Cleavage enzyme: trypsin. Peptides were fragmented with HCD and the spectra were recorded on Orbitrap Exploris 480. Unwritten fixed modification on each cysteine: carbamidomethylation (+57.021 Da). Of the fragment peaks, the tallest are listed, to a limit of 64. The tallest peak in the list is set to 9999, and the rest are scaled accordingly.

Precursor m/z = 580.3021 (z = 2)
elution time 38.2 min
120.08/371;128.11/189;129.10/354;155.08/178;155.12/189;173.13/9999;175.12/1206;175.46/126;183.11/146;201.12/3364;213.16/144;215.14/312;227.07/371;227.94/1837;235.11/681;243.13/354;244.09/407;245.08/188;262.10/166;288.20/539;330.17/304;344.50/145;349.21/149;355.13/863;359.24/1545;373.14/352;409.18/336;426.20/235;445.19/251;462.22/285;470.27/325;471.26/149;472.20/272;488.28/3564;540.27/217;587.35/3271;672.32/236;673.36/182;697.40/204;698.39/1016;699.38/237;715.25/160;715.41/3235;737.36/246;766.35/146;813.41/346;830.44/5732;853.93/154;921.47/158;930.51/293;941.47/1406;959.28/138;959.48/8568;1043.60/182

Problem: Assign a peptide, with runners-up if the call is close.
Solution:
  SLEDQVEALR [confident, 99%]

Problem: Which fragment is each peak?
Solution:
175.12  y1
288.20  y2
359.24  y3
488.28  y4
587.35  y5
715.41  y6
830.44  y7
959.48  y8
201.12  b2
330.17  b3
445.19  b4
672.32  b6
470.27  y4-H2O
471.26  y4-NH3
697.40  y6-H2O
698.39  y6-NH3
349.21  y6-H2O++
813.41  y7-NH3
941.47  y8-H2O
183.11  b2-H2O
173.13  a2
215.14  internal-LE-CO
227.07  internal-ED-H2O
243.13  internal-LE
244.09  internal-DQ
245.08  internal-ED
355.13  internal-EDQ-H2O
373.14  internal-EDQ